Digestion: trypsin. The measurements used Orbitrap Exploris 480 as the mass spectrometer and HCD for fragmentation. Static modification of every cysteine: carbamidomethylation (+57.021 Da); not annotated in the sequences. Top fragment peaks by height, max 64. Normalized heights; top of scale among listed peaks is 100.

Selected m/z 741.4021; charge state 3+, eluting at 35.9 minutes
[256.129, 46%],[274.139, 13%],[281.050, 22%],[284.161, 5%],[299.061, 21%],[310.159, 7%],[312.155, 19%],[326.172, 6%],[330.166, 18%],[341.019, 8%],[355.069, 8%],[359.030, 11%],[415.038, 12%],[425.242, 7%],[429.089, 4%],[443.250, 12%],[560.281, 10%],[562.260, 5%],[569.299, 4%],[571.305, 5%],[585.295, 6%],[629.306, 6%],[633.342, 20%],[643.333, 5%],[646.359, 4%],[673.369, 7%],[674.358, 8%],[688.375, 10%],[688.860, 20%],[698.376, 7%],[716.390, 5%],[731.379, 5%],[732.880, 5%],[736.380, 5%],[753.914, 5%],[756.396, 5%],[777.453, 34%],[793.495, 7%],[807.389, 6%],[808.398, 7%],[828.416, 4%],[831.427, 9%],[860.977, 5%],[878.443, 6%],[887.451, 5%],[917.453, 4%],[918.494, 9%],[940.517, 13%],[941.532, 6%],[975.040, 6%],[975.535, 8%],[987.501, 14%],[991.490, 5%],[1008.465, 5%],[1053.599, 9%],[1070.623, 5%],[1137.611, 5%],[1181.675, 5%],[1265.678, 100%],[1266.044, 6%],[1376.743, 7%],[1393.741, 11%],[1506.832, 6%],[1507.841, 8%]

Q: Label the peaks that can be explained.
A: 777.453 = y6, 940.517 = y7 +Y, 1053.599 = y8 +L, 1265.678 = y10 +PD, 633.342 = y10²⁺, 1393.741 = y11 +Q, 1506.832 = y12 +L, 753.914 = y12²⁺, 860.977 = y14²⁺ +TI, 918.494 = y15²⁺ +D, 975.040 = y16²⁺ +L, 274.139 = b3 +SSV, 716.390 = b7, 688.375 = y11-H2O²⁺, 688.860 = y11-NH3²⁺, 256.129 = b3-H2O, 585.295 = b6-H2O, 698.376 = b7-H2O, 312.155 = int. LDT-H2O, 326.172 = int. PDL, 330.166 = int. LDT, 443.250 = int. LDTI, 975.535 = y16²⁺ iso1, 1507.841 = y12 iso1

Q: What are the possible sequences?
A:
  SSVLDTILQPDLYPELYKK (prob. 99%)

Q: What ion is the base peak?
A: That's y10 at m/z 1265.678, in other words the last 10 residues (PDLYPELYKK), charge 1+.

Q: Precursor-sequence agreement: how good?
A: Taking 741.4033 as the calculated m/z, the error equals -1.7 ppm.

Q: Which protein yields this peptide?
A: Myo-inositol-1-phosphate synthase (MXAN_0452, Q1DF51), residues 298 to 316.

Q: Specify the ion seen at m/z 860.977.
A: At m/z 860.977 the ion is y14²⁺, which denotes the last 14 residues (TILQPDLYPELYKK), charge 2+.